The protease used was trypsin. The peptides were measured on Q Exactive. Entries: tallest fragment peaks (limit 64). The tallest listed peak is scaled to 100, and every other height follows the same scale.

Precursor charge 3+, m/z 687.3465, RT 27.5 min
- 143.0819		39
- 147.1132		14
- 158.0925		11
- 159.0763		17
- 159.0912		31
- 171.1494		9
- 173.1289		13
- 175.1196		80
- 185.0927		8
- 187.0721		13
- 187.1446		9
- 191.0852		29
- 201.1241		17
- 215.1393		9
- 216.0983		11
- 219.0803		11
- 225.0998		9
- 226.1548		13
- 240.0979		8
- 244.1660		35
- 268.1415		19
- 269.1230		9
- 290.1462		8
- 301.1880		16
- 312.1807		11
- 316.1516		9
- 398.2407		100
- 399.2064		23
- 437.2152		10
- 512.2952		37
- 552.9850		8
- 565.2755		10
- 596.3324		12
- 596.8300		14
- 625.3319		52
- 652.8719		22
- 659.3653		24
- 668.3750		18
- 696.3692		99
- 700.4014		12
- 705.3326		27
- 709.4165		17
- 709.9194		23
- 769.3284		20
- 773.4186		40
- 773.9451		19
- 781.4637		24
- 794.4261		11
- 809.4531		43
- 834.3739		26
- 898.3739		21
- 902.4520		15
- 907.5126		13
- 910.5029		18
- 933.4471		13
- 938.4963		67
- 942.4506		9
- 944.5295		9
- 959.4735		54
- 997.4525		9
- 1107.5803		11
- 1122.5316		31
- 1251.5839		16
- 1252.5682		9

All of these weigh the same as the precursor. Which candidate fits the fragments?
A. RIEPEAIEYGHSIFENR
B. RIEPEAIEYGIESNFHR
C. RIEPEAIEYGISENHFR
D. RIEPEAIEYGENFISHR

D = RIEPEAIEYGENFISHR. Matched ions (b and y): 10 for A, 10 for B, 9 for C and 12 for D.

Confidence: secure
Fragment assignments: 696.3692 = b6, 175.1196 = y1, 938.4963 = b8, 959.4735 = y8, 625.3319 = b5, 809.4531 = b7, 512.2952 = y4, 1122.5316 = y9, 659.3653 = y5, 781.4637 = a7, 910.5029 = a8, 668.3750 = a6, 201.1241 = int IS, 159.0763 = int GE-CO, 1251.5839 = y10, 902.4520 = y7, 173.1289 = int IS-CO, 187.0721 = int GE, 158.0925 = y1-NH3, 312.1807 = y2, 225.0998 = int SH, 942.4506 = y8-NH3